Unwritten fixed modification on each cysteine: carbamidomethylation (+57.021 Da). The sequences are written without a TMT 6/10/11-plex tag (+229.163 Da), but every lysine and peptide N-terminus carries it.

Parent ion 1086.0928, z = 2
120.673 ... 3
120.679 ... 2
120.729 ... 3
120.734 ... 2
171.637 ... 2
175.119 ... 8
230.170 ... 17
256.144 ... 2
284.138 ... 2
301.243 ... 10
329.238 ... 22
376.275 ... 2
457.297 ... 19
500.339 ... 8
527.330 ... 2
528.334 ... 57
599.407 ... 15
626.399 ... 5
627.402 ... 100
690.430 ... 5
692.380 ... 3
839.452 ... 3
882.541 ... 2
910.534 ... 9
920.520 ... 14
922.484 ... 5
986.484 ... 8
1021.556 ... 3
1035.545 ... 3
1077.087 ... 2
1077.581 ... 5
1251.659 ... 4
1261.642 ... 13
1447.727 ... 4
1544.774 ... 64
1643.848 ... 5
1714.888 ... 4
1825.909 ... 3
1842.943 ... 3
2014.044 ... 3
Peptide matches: {"VQAVPWPEDTEAALLFR": 0.99}
PTMs: only the fixed ones | Chemical formula: C98[13C]4H156N23[15N]O28 | Intensity explained: 90% | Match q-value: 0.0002 | Organism: Oceanidesulfovibrio marinus | Order not shown by the fragments: P7-E8, T10-E11, A12-F16
Fragment assignments:
120.673 ... 3 "none"
120.679 ... 2 "none"
120.729 ... 3 "none"
120.734 ... 2 "none"
171.637 ... 2 "none"
175.119 ... 8 "y1"
230.170 ... 17 "whole tag"
256.144 ... 2 "int. PW-CO"
284.138 ... 2 "int. PW"
301.243 ... 10 "a1"
329.238 ... 22 "b1"
376.275 ... 2 "none"
457.297 ... 19 "b2"
500.339 ... 8 "a3"
527.330 ... 2 "none"
528.334 ... 57 "b3"
599.407 ... 15 "a4"
626.399 ... 5 "none"
627.402 ... 100 "b4"
690.430 ... 5 "y6"
692.380 ... 3 "none"
839.452 ... 3 "none"
882.541 ... 2 "a6"
910.534 ... 9 "b6"
920.520 ... 14 "y8"
922.484 ... 5 "none"
986.484 ... 8 "none"
1021.556 ... 3 "none"
1035.545 ... 3 "y9"
1077.087 ... 2 "p-H2O^2"
1077.581 ... 5 "p-NH3^2"
1251.659 ... 4 "b9"
1261.642 ... 13 "y11"
1447.727 ... 4 "y12"
1544.774 ... 64 "y13"
1643.848 ... 5 "y14"
1714.888 ... 4 "y15"
1825.909 ... 3 "y16-NH3"
1842.943 ... 3 "y16"
2014.044 ... 3 "none"

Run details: This one is from Oceanidesulfovibrio marinus. Recorded for this sample: run type: fraction series; strain: CS1; material: cells. The enzyme used for digestion was trypsin. The instrument was Q Exactive Plus, and the fragmentation method was HCD.